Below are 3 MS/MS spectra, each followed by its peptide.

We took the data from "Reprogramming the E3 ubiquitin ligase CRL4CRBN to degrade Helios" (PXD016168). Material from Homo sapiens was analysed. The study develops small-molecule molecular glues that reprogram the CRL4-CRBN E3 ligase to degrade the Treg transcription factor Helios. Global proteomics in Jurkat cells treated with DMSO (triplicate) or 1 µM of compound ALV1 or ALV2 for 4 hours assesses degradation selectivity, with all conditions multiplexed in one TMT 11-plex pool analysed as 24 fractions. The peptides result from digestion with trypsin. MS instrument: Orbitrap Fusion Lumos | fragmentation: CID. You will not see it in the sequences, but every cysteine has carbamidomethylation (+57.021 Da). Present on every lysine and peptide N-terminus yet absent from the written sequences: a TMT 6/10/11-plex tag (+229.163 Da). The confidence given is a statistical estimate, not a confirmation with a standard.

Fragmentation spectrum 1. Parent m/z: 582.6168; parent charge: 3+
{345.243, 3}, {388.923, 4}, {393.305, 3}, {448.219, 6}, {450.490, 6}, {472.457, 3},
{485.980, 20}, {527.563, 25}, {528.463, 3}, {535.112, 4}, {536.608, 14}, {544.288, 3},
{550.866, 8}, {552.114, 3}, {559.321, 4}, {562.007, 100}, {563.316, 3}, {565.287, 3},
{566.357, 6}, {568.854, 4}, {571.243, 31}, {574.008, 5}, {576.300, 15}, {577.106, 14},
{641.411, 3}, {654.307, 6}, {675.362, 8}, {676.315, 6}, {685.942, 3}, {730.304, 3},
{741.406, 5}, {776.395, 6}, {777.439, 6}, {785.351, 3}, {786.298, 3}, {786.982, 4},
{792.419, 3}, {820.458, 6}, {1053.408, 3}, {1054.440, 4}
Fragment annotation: y3+ (448.219); y4+ (576.300); b3+ (654.307); y5+ (675.362); y6+ (776.395); b4+ (785.351); b7-NH3+ (1054.440)
Best candidate: TCYMNATVQCIR
Estimated probability: 90%
Next best: nothing close
Cleavages seen: 6 of 11
Species: Homo sapiens

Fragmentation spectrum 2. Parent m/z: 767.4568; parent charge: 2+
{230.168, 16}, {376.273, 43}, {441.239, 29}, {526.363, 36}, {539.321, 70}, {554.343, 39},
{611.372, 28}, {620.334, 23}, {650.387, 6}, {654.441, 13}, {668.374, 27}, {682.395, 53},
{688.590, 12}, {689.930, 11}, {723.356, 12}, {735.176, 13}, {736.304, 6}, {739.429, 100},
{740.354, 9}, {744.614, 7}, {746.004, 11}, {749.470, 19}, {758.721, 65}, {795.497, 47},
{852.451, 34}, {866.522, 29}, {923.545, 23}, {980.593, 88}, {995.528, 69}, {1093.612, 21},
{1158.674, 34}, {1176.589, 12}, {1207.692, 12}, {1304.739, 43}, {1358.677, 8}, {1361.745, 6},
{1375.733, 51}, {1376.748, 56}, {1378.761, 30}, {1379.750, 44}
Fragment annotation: intact tag (230.168); y1+ (376.273); a3+ (526.363); y2+ (539.321); b3+ (554.343); b4+ (611.372); y3-H2O+ (650.387); y3+ (668.374); b5+ (682.395); y4+ (739.429); b6+ (795.497); b7+ (866.522); y6+ (923.545); y7+ (980.593); y8+ (1093.612); b9+ (1158.674); y9+ (1207.692)
Best candidate: PNLGAIAEYK
Estimated probability: 99%
Next best: nothing close
Cleavages seen: 9 of 9
Species: Homo sapiens

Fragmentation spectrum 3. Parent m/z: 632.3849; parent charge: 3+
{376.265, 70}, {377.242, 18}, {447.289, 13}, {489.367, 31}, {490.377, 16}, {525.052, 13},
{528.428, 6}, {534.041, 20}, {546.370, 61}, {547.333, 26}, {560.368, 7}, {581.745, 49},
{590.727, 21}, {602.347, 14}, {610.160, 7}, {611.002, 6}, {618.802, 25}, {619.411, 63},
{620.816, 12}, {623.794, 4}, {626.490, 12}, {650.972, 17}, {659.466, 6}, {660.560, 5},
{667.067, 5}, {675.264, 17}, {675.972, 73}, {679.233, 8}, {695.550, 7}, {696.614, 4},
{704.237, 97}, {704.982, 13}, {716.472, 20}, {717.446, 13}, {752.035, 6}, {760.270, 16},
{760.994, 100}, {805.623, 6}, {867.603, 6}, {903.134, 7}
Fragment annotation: y1+ (376.265); y2+ (489.367); y2+ iso1 (490.377); y3+ (546.370); y4+ (659.466); y5+ (716.472)
Best candidate: VEPAPAANSLGLGLK
Estimated probability: 85%
Next best: nothing close
Cleavages seen: 5 of 14
Species: Homo sapiens